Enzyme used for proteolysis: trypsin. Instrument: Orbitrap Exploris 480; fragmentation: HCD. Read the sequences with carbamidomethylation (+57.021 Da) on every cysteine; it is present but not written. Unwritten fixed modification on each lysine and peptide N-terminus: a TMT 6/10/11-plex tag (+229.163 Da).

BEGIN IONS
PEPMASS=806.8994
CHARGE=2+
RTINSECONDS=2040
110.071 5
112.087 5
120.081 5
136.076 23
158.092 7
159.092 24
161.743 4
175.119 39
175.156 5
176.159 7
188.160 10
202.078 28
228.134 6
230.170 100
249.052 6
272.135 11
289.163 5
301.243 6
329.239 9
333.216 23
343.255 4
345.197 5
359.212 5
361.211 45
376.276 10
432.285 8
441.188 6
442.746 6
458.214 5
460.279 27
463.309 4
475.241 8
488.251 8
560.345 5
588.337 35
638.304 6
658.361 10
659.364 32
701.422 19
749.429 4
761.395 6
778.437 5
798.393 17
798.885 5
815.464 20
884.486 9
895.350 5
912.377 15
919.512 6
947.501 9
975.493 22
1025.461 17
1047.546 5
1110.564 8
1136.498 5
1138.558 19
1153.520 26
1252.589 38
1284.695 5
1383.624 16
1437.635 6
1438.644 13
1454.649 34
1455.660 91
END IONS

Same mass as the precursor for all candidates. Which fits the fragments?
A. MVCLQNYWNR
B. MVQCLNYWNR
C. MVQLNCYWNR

The answer is MVQLNCYWNR, option C.

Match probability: 99%
Labelled peaks: 230.17 is intact tag, 361.21 is b1, 175.12 is y1, 1252.59 is y9, 588.34 is b3, 460.28 is b2, 1153.52 is y8, 159.09 is imm W, 333.22 is a1, 136.08 is imm Y, 975.49 is b6, 815.46 is b5, 1138.56 is b7, 701.42 is b4, 798.39 is p-NH3^2+, 1025.46 is y7, 912.38 is y6, 272.14 is y2-NH3, 947.50 is a6, 432.29 is a2, 1110.56 is a7, 475.24 is y3, 158.09 is y1-NH3, 228.13 is int VQ, 638.30 is y4, 560.35 is a3, 458.21 is y3-NH3, 895.35 is y6-NH3, 112.09 is imm R-NH3, 289.16 is y2, 1136.50 is y8-NH3